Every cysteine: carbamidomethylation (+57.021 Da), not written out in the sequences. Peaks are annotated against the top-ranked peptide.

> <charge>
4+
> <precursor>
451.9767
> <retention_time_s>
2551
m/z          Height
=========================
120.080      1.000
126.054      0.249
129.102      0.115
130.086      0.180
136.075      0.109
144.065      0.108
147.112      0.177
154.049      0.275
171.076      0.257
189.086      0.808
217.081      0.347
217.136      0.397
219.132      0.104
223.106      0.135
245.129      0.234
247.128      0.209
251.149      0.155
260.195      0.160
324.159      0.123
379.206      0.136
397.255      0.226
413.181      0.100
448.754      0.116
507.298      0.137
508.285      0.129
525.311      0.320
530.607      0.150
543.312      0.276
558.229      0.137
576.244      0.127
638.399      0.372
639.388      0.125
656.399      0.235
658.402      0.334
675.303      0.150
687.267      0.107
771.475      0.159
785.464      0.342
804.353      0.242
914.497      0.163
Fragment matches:
m/z 120.08: imm F
m/z 129.10: y1-H2O
m/z 130.09: y1-NH3
m/z 136.08: imm Y
m/z 147.11: y1
m/z 189.09: a2
m/z 217.08: b2
m/z 251.15: int. HL
m/z 260.20: y2
m/z 379.21: int. LQH
m/z 397.26: y3
m/z 448.75: y7-H2O^2
m/z 507.30: y8^2
m/z 508.29: y4-NH3
m/z 525.31: y4
m/z 638.40: y5
m/z 785.46: y6
m/z 914.50: y7
Best candidate: SESTHSYVEFLQHLK (near certain)
Mass error: -0.8 ppm; Intensity explained: 54%; Cleavages seen: 9 of 14; From protein: Yeast SEC homolog (sec-24.2, Q23368); Precursor neutral mass: 1803.878 Da

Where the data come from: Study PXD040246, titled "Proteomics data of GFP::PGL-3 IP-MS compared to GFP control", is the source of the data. Species: Caenorhabditis elegans. The digest was prepared with trypsin. Fragmentation by HCD; spectra measured on Orbitrap Exploris 480.